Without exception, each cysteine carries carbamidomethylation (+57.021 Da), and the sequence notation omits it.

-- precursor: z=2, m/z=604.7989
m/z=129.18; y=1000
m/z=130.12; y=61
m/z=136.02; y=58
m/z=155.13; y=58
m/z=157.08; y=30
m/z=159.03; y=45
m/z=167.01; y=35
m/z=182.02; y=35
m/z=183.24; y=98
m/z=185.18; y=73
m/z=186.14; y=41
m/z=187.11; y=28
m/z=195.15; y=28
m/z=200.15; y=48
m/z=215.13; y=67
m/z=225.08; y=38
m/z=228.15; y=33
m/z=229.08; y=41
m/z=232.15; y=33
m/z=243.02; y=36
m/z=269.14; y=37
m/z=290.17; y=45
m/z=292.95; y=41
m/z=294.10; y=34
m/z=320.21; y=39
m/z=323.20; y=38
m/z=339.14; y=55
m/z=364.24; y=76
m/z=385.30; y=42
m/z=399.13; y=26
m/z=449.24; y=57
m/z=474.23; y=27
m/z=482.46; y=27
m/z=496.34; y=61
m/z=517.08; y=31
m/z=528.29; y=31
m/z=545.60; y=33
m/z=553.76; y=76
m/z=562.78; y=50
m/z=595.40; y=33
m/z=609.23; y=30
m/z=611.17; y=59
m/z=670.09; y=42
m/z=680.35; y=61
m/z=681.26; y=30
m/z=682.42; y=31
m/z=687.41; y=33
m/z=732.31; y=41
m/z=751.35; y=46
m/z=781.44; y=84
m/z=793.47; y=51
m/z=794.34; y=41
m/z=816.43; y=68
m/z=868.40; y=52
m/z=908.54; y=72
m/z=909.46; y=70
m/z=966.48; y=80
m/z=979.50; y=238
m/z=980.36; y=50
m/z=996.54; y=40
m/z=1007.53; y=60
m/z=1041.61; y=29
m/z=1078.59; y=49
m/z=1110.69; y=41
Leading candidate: ELGGAGIDYSAR (probable, 90%)
PTMs: none
Elemental formula: C51H81N15O19
Monoisotopic mass: 1207.5833 Da
Intensity explained: 12%
Backbone bonds with an ion: 3 of 11
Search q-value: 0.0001
From protein: NAD-specific glutamate dehydrogenase (gdh, A0R1C2)
Organism: Mycolicibacterium smegmatis
Measured neutral mass: 1207.583 Da
Order not shown by the fragments: E1-L2, G3-A5, G6-D8, Y9-R12
Assignments:
m/z=129.18; y=1000; ion=?
m/z=130.12; y=61; ion=?
m/z=136.02; y=58; ion=imm Y
m/z=155.13; y=58; ion=?
m/z=157.08; y=30; ion=y1-H2O
m/z=159.03; y=45; ion=?
m/z=167.01; y=35; ion=?
m/z=182.02; y=35; ion=?
m/z=183.24; y=98; ion=?
m/z=185.18; y=73; ion=?
m/z=186.14; y=41; ion=?
m/z=187.11; y=28; ion=?
m/z=195.15; y=28; ion=?
m/z=200.15; y=48; ion=?
m/z=215.13; y=67; ion=a2
m/z=225.08; y=38; ion=b2-H2O
m/z=228.15; y=33; ion=y2-H2O
m/z=229.08; y=41; ion=?
m/z=232.15; y=33; ion=?
m/z=243.02; y=36; ion=?
m/z=269.14; y=37; ion=?
m/z=290.17; y=45; ion=?
m/z=292.95; y=41; ion=?
m/z=294.10; y=34; ion=?
m/z=320.21; y=39; ion=?
m/z=323.20; y=38; ion=?
m/z=339.14; y=55; ion=b4-H2O
m/z=364.24; y=76; ion=?
m/z=385.30; y=42; ion=?
m/z=399.13; y=26; ion=?
m/z=449.24; y=57; ion=?
m/z=474.23; y=27; ion=?
m/z=482.46; y=27; ion=?
m/z=496.34; y=61; ion=y4
m/z=517.08; y=31; ion=?
m/z=528.29; y=31; ion=?
m/z=545.60; y=33; ion=?
m/z=553.76; y=76; ion=?
m/z=562.78; y=50; ion=?
m/z=595.40; y=33; ion=?
m/z=609.23; y=30; ion=?
m/z=611.17; y=59; ion=?
m/z=670.09; y=42; ion=?
m/z=680.35; y=61; ion=?
m/z=681.26; y=30; ion=?
m/z=682.42; y=31; ion=?
m/z=687.41; y=33; ion=?
m/z=732.31; y=41; ion=?
m/z=751.35; y=46; ion=?
m/z=781.44; y=84; ion=y7
m/z=793.47; y=51; ion=?
m/z=794.34; y=41; ion=?
m/z=816.43; y=68; ion=?
m/z=868.40; y=52; ion=?
m/z=908.54; y=72; ion=?
m/z=909.46; y=70; ion=?
m/z=966.48; y=80; ion=y10
m/z=979.50; y=238; ion=?
m/z=980.36; y=50; ion=?
m/z=996.54; y=40; ion=?
m/z=1007.53; y=60; ion=?
m/z=1041.61; y=29; ion=?
m/z=1078.59; y=49; ion=?
m/z=1110.69; y=41; ion=?

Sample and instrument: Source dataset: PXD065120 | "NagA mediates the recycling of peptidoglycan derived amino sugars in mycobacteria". The sample was sourced from Mycolicibacterium smegmatis. Recorded for this sample: material: whole cells; medium: Middlebrook 7H9; time: mid-exponential phase (OD600 0.8); genotype: wild type. The digestion used trypsin. Spectra were acquired on Orbitrap Fusion. Expect fragment mass errors of up to 0.5 m/z.